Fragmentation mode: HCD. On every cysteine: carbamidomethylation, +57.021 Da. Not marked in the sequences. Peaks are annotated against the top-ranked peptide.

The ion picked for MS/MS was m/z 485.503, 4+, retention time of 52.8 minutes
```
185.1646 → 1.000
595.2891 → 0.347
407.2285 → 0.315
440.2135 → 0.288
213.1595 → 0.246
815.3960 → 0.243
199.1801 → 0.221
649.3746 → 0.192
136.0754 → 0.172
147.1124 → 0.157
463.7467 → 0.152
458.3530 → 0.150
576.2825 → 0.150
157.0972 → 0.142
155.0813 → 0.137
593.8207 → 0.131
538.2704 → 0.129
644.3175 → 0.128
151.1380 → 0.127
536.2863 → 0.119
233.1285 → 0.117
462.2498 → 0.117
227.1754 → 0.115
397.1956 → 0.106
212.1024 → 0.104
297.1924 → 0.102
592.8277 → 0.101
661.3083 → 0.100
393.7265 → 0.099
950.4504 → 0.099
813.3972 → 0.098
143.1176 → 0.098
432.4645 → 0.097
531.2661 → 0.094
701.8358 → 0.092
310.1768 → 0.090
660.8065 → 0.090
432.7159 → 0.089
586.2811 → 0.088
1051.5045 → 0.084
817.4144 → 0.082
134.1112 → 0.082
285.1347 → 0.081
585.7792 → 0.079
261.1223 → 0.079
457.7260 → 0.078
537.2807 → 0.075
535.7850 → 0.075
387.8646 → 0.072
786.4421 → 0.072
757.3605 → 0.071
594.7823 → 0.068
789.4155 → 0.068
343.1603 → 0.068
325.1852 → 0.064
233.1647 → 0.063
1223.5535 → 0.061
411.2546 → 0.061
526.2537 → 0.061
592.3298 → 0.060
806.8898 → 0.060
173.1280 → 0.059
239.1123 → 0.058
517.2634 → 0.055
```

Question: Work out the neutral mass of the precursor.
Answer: Taking the proton mass 1.00728 off the m/z and then multiplying by 4 gives 1937.983 Da.

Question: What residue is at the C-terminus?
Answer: The residue is lysine (K).

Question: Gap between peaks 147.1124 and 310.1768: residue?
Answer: The interval measures 163.0644 and matches tyrosine (Y), residue mass 163.0633.

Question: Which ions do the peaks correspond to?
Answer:
* 147.1124 = y(1)
* 310.1768 = y(2)
* 407.2285 = y(3)
* 538.2704 = y(4)
* 813.3972 = y(6)
* 950.4504 = y(7)
* 1051.5045 = y(8)
* 526.2537 = y(8)++
* 594.7823 = y(9)++
* 644.3175 = y(10)++
* 701.8358 = y(11)++
* 815.3960 = y(14)++
* 576.2825 = y(15)+++
* 432.4645 = y(15)++++
* 213.1595 = b(2)
* 261.1223 = y(4)-NH3++
* 585.7792 = y(9)-H2O++
* 806.8898 = b(15)-NH3++
* 185.1646 = a(2)
* 155.0813 = int. PG
* 212.1024 = int. PGG
* 239.1123 = int. HT
* 285.1347 = int. HF
* 325.1852 = int. IPGG
* 343.1603 = int. GGID
* 440.2135 = int. PGGID
* 136.0754 = imm. Y
* 432.7159 = y(15)++++ isotope
* 586.2811 = y(9)-H2O++ isotope

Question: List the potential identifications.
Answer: VIPGGIDVHTHFQMPYK [99%]